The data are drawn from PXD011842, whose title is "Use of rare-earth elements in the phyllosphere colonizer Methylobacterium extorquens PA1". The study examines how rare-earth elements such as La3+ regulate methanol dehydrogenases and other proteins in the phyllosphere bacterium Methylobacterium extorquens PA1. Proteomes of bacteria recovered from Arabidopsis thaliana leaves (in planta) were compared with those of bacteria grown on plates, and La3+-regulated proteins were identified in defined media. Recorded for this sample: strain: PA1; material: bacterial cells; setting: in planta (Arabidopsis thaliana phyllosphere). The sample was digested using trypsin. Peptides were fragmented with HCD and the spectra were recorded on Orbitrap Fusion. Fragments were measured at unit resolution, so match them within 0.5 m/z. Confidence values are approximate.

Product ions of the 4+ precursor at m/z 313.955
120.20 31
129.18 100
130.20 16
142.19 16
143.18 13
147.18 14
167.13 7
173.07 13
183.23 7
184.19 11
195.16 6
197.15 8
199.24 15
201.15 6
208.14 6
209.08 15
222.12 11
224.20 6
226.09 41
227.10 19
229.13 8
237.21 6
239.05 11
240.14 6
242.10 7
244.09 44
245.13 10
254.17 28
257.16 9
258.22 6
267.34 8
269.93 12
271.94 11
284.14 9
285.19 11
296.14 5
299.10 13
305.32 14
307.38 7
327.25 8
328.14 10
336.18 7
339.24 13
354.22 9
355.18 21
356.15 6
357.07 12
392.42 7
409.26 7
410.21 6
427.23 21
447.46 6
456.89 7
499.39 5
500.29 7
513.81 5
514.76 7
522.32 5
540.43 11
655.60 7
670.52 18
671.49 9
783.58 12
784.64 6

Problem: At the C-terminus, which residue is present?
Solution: Lysine, written K.

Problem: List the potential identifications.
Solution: LLDKLGLKQPK, 0.99

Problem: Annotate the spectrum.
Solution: 129.18: y1-H2O; 244.09: y2; 226.09: y2-H2O; 670.52: y6; 199.24: a2; 147.18: y1; 783.58: y7; 671.49: y6 isotope; 500.29: y4; 307.38: y5 2+; 392.42: y7 2+; 784.64: y7 isotope; 513.81: y9 2+